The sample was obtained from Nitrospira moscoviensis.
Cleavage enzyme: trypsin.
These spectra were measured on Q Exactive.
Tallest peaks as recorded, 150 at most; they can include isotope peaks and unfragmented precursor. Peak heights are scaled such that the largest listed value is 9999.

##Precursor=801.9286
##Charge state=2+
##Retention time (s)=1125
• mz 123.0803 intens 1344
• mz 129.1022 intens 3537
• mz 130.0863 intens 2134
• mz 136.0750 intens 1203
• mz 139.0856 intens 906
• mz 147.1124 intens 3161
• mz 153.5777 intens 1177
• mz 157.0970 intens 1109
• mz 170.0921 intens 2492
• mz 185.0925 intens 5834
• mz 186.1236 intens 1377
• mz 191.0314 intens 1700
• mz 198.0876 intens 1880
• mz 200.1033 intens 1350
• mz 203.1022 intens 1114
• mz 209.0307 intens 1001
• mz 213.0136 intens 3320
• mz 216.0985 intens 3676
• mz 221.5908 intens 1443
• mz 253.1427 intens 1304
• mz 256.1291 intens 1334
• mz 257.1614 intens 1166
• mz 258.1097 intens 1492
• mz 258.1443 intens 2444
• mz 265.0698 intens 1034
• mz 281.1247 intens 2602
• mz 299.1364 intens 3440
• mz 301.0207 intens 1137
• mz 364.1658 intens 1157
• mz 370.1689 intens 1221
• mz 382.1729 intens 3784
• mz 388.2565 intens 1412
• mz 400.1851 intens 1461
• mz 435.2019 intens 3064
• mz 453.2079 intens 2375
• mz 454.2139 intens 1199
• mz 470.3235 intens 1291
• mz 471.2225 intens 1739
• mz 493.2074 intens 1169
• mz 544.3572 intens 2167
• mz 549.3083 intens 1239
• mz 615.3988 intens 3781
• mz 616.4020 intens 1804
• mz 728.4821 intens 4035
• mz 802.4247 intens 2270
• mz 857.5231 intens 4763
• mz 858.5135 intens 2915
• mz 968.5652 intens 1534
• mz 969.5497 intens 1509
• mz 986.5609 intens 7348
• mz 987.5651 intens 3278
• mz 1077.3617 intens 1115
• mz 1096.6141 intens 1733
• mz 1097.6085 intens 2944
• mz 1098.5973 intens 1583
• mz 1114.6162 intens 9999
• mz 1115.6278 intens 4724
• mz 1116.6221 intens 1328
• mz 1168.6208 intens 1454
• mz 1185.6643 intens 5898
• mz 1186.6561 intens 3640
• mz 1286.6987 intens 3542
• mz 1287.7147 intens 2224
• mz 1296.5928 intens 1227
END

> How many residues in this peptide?
15 residues long.

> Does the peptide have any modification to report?
None to report.

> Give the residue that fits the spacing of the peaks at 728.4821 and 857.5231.
Difference 129.0410, in line with glutamate (E) (residue mass 129.0426).

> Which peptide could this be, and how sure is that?
GGTTTAQEEIARLQK
Assignment confidence: 0.99

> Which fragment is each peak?
1114.6162 (y9); 986.5609 (y8); 1185.6643 (y10); 185.0925 (int. TT-H2O); 857.5231 (y7); 1115.6278 (y9 iso1); 728.4821 (y6); 615.3988 (y5); 216.0985 (b3); 1286.6987 (y11); 129.1022 (y1-H2O); 299.1364 (b4-H2O); 987.5651 (y8 iso1); 147.1124 (y1); 1097.6085 (y9-NH3); 258.1443 (y2-NH3); 544.3572 (y4); 130.0863 (y1-NH3); 198.0876 (b3-H2O); 616.4020 (y5 iso1); 471.2225 (b6-H2O); 1096.6141 (y9-H2O); 968.5652 (y8-H2O); 969.5497 (y8-NH3); 258.1097 (int. QE); 400.1851 (b5-H2O); 1168.6208 (y10-NH3); 388.2565 (y3); 200.1033 (int. AQ); 1116.6221 (y9 iso2); 549.3083 (y9-NH3²⁺); 257.1614 (y2-H2O); 203.1022 (int. TT)

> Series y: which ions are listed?
y1, y3, y4, y5, y6, y7, y8, y9, y10 and y11.

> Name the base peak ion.
Ion: y9. m/z: 1114.6162. Corresponds to the last 9 residues (QEEIARLQK), charge 1+.

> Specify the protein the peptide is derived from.
OmpA-like domain-containing protein (NITMOv2_2507, A0A0K2GD97), residues 206 to 220.